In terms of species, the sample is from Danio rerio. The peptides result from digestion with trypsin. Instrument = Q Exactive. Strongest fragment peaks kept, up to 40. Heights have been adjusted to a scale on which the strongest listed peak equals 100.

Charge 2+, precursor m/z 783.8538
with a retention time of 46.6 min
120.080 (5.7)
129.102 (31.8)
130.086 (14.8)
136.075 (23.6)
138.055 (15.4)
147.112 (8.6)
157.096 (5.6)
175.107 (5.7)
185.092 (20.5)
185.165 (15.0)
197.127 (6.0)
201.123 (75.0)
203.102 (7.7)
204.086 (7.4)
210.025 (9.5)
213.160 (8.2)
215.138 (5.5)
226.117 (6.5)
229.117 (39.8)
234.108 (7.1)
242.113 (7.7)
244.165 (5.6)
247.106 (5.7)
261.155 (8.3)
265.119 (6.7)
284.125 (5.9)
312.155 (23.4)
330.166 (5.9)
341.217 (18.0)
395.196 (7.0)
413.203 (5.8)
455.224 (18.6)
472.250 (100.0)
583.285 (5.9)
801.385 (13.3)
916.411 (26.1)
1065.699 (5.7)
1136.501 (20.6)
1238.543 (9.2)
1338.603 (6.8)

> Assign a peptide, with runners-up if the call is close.
DLTTGYDSNQPNNK
P(correct): 99%

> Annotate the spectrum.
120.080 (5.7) [unassigned]
129.102 (31.8) [y1-H2O]
130.086 (14.8) [y1-NH3]
136.075 (23.6) [Y immonium]
138.055 (15.4) [unassigned]
147.112 (8.6) [y1]
157.096 (5.6) [unassigned]
175.107 (5.7) [internal-TT-CO]
185.092 (20.5) [internal-TT-H2O]
185.165 (15.0) [unassigned]
197.127 (6.0) [internal-LT-H2O]
201.123 (75.0) [a2]
203.102 (7.7) [internal-TT]
204.086 (7.4) [unassigned]
210.025 (9.5) [unassigned]
213.160 (8.2) [unassigned]
215.138 (5.5) [internal-LT]
226.117 (6.5) [internal-QP]
229.117 (39.8) [b2]
234.108 (7.1) [unassigned]
242.113 (7.7) [unassigned]
244.165 (5.6) [unassigned]
247.106 (5.7) [unassigned]
261.155 (8.3) [y2]
265.119 (6.7) [unassigned]
284.125 (5.9) [unassigned]
312.155 (23.4) [b3-H2O]
330.166 (5.9) [b3]
341.217 (18.0) [unassigned]
395.196 (7.0) [unassigned]
413.203 (5.8) [b4-H2O]
455.224 (18.6) [y4-NH3]
472.250 (100.0) [y4]
583.285 (5.9) [y5-NH3]
801.385 (13.3) [y7]
916.411 (26.1) [y8]
1065.699 (5.7) [unassigned]
1136.501 (20.6) [y10]
1238.543 (9.2) [unassigned]
1338.603 (6.8) [y12]